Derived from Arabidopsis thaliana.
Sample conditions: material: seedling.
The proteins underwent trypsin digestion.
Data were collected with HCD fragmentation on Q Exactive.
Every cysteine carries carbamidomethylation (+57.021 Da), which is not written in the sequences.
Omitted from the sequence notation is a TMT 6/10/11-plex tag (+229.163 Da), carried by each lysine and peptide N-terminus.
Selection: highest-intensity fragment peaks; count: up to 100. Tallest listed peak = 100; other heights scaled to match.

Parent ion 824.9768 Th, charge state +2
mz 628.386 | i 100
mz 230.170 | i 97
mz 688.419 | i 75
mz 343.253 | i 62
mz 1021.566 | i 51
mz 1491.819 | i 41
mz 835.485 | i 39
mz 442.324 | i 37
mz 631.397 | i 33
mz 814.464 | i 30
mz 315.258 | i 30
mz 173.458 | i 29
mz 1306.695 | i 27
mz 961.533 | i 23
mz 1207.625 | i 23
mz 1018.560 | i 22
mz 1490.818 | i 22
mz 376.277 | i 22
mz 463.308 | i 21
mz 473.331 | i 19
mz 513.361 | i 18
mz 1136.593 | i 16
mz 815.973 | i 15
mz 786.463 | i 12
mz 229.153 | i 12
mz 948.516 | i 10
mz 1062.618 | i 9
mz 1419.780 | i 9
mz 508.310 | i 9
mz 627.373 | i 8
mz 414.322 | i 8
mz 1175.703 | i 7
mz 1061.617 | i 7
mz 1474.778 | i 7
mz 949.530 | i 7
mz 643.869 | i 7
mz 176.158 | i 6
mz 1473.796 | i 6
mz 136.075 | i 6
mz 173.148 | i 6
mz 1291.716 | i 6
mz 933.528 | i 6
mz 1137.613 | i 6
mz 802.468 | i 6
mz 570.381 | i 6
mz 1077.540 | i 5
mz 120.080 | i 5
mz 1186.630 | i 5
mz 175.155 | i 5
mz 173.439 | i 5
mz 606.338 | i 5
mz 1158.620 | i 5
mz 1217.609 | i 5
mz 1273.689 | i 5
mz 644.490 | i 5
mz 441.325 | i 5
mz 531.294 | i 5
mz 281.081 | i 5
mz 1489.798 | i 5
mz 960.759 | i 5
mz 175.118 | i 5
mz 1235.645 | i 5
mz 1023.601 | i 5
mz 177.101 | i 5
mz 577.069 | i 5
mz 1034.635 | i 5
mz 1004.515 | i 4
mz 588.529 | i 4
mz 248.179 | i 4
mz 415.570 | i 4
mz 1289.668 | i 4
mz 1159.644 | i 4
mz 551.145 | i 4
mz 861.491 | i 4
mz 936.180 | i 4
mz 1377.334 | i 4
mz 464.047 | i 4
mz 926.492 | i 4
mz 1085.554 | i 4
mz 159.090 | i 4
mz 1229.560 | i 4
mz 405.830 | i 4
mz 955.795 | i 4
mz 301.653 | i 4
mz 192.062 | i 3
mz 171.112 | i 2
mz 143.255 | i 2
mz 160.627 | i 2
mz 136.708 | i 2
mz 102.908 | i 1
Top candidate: IVADWFGPASK (99%)
Modifications: only the fixed ones; Molecular formula: C73[13C]8H123N15[15N]2O19; Calculated monoisotopic mass: 1647.9390 Da; Bond coverage: 9 of 10; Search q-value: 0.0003; Residues the ladder does not order: P8-A9
Explained peaks:
- 376.277: y1+
- 463.308: y2+
- 631.397: y4+
- 688.419: y5+
- 835.485: y6+
- 1021.566: y7+
- 1136.593: y8+
- 1207.625: y9+
- 1306.695: y10+
- 343.253: b1+
- 442.324: b2+
- 513.361: b3+
- 628.386: b4+
- 814.464: b5+
- 961.533: b6+
- 1018.560: b7+
- 1186.630: b9+
- 1273.689: b10+
- 1289.668: y10-NH3+
- 315.258: a1+
- 414.322: a2+
- 815.973: p-H2O++
- 171.112: VA internal
- 120.080: immonium F
- 159.090: immonium W
- 230.170: intact tag